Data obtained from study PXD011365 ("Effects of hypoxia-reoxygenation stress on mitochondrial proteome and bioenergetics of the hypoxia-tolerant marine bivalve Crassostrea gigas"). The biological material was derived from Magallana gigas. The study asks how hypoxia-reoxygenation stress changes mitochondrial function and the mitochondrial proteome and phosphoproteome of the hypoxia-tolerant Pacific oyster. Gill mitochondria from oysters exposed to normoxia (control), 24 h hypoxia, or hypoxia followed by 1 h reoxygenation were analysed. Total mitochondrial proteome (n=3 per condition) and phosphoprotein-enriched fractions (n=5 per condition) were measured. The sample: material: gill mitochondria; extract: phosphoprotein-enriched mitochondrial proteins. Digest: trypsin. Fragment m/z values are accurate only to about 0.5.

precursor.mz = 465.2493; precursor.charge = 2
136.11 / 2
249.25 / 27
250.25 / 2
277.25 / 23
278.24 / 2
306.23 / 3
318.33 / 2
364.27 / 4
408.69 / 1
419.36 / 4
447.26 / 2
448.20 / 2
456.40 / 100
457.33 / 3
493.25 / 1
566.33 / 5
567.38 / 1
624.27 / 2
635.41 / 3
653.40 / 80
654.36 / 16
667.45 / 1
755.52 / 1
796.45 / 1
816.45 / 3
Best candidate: LYSFLMR
Conf.: 99%
Other possibilities: none
Mods: none; Elemental formula: C44H68N10O10S; Error: -0.0 ppm; Cleavages seen: 6 of 6; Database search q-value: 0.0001; Observed mass: 928.484 Da
Assignments: 456.40 [precursor-18^2] | 653.40 [y5] | 249.25 [a2] | 277.25 [b2] | 654.36 [y5 iso1] | 566.33 [y4] | 364.27 [b3] | 419.36 [y3] | 635.41 [y5-18] | 306.23 [y2] | 816.45 [y6] | 136.11 [immonium Y] | 567.38 [y4 iso1] | 755.52 [b6]